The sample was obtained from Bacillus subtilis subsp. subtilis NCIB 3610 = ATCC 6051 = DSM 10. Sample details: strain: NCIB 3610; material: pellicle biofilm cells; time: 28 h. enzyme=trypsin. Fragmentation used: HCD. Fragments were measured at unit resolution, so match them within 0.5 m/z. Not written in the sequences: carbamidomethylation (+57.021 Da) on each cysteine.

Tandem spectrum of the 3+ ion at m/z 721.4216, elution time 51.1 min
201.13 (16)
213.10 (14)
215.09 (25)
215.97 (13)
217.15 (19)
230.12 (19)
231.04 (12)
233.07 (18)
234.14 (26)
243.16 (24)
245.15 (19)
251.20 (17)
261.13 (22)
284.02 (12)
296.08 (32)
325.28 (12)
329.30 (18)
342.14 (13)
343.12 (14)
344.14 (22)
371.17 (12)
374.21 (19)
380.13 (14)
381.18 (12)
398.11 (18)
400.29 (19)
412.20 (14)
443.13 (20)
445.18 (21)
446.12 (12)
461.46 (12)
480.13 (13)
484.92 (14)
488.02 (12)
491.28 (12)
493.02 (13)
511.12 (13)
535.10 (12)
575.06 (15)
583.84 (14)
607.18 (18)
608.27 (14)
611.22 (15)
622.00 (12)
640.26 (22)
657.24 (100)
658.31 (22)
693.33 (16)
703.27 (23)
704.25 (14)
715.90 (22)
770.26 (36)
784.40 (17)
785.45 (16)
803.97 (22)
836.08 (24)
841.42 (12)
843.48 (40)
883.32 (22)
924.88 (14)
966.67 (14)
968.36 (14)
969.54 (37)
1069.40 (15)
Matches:
* VTLELGGK[Butyryl]SPNILLPDANLK: 0.45
* none of these: 0.55
Peak annotations:
| m/z | ion |
|---|---|
| 374.21 | y3 |
| 445.18 | y4 |
| 657.24 | y6 |
| 770.26 | y7 |
| 883.32 | y8 |
| 803.97 | y15++ |
| 924.88 | y17++ |
| 443.13 | b4 |
| 583.84 | b11++ |
| 296.08 | b3-H2O |
| 640.26 | b12++ or y6-NH3 |
| 658.31 | y6 iso1 |